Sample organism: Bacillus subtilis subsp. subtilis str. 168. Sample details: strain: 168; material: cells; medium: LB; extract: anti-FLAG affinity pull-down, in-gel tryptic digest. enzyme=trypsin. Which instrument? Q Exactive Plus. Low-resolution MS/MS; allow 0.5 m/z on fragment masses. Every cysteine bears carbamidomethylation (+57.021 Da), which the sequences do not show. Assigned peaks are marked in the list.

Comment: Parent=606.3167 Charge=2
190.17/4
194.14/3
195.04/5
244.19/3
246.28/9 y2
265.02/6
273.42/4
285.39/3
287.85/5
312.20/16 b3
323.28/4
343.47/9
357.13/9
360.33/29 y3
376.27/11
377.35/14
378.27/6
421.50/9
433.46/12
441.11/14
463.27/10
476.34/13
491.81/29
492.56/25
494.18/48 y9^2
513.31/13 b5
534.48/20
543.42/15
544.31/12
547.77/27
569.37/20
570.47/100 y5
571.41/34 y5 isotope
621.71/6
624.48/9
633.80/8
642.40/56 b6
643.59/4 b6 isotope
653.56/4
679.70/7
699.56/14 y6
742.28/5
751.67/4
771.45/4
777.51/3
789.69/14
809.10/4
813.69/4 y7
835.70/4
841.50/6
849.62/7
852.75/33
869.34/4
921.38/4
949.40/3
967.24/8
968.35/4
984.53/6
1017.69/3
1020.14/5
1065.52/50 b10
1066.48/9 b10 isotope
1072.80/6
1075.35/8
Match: (-17.03)-QISSNEPINVK 0.99
Precursor mass error: -0.4 ppm; Intensity explained: 46%; Protein match: Uncharacterized protein YddM (yddM, P96650); Protein positions: 80-90; Protein's organism: Bacillus subtilis; Precursor neutral mass: 1210.619 Da; Residues whose order the peaks leave open: Q1-I2, P7-I8